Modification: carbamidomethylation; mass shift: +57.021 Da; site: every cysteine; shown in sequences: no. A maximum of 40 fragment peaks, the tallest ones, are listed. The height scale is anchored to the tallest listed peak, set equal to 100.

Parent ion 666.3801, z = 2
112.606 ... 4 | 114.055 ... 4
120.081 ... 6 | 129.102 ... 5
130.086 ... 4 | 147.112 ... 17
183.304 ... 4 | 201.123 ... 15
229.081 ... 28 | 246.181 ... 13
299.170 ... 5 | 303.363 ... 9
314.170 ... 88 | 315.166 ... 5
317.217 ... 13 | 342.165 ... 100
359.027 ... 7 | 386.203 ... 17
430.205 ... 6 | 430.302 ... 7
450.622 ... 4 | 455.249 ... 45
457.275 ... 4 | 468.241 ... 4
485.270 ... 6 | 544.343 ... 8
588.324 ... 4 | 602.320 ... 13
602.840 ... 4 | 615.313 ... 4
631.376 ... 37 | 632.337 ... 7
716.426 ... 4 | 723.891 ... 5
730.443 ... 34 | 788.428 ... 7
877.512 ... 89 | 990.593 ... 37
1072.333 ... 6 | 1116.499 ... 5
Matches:
* [Acetyl]-ADILFVSNLAVK: near certain, 99%
PTMs: acetylation on the N-terminus
Mass error: -3.0 ppm
Share of listed intensity explained: 84%
Cleavages seen: 11 of 11
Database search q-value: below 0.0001
Measured neutral mass: 1330.746 Da
Stretches of unproven order: none
Marked peaks:
112.606 ... 4 (unknown) | 114.055 ... 4 (b1)
120.081 ... 6 (imm F) | 129.102 ... 5 (y1-H2O)
130.086 ... 4 (y1-NH3) | 147.112 ... 17 (y1)
183.304 ... 4 (unknown) | 201.123 ... 15 (unknown)
229.081 ... 28 (b2) | 246.181 ... 13 (y2)
299.170 ... 5 (internal NLA) | 303.363 ... 9 (unknown)
314.170 ... 88 (a3) | 315.166 ... 5 (internal SNL)
317.217 ... 13 (y3) | 342.165 ... 100 (b3)
359.027 ... 7 (unknown) | 386.203 ... 17 (internal SNLA)
430.205 ... 6 (unknown) | 430.302 ... 7 (y4)
450.622 ... 4 (unknown) | 455.249 ... 45 (b4)
457.275 ... 4 (unknown) | 468.241 ... 4 (unknown)
485.270 ... 6 (unknown) | 544.343 ... 8 (y5)
588.324 ... 4 (unknown) | 602.320 ... 13 (b5)
602.840 ... 4 (unknown) | 615.313 ... 4 (unknown)
631.376 ... 37 (y6) | 632.337 ... 7 (unknown)
716.426 ... 4 (unknown) | 723.891 ... 5 (unknown)
730.443 ... 34 (y7) | 788.428 ... 7 (unknown)
877.512 ... 89 (y8) | 990.593 ... 37 (y9)
1072.333 ... 6 (unknown) | 1116.499 ... 5 (unknown)

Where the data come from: The sample analysed here came from Schistosoma mansoni. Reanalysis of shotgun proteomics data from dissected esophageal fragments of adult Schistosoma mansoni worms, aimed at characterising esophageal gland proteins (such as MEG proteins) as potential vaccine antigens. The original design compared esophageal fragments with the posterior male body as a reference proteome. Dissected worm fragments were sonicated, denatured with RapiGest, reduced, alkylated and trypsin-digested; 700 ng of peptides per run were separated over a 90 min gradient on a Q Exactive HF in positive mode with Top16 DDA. Conditions of this sample: material: esophageal fragment of adult worm; time: adult, 45 days after mouse infection. The digest was prepared with trypsin. The measurements were made on Q Exactive HF.